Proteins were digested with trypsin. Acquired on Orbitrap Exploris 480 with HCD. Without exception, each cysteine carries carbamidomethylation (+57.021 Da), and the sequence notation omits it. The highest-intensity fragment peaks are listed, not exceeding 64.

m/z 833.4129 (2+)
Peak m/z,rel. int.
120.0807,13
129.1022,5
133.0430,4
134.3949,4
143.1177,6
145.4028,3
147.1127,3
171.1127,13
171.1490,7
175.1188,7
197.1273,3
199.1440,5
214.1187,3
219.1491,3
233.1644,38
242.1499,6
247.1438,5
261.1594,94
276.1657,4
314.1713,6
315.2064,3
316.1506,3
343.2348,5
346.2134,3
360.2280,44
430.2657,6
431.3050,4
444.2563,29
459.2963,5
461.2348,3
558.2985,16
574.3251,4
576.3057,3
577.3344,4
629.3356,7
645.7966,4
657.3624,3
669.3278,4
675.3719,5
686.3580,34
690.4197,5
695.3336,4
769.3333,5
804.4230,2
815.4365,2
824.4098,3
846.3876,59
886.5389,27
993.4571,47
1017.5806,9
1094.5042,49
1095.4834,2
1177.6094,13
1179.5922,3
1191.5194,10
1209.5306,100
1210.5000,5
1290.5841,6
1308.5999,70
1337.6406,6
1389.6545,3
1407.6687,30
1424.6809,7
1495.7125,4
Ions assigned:
| m/z | ion |
|---|---|
| 147.1127 | y1 +K |
| 343.2348 | y3 +PV |
| 430.2657 | y4 +S |
| 577.3344 | y5 +F |
| 690.4197 | y6 +L |
| 886.5389 | y8 +PV |
| 1017.5806 | y9 +M |
| 1177.6094 | y10 +C |
| 1337.6406 | y11 +C |
| 669.3278 | y11 2+ |
| 1424.6809 | y12 +S |
| 1495.7125 | y13 +A |
| 171.1127 | b2 +VA |
| 242.1499 | b3 +A |
| 129.1022 | y1-H2O |
| 143.1177 | a2 |
| 824.4098 | p-H2O 2+ |
| 120.0807 | imm. F |
| 133.0430 | imm. C(cam) |
Shortlist:
#1 VAASCCMPVLFSPVK 99%
PTMs: only the fixed ones | Elemental formula: C73H120N18O20S3 | Calculated monoisotopic mass: 1664.8088 Da | Mass error: +1.4 ppm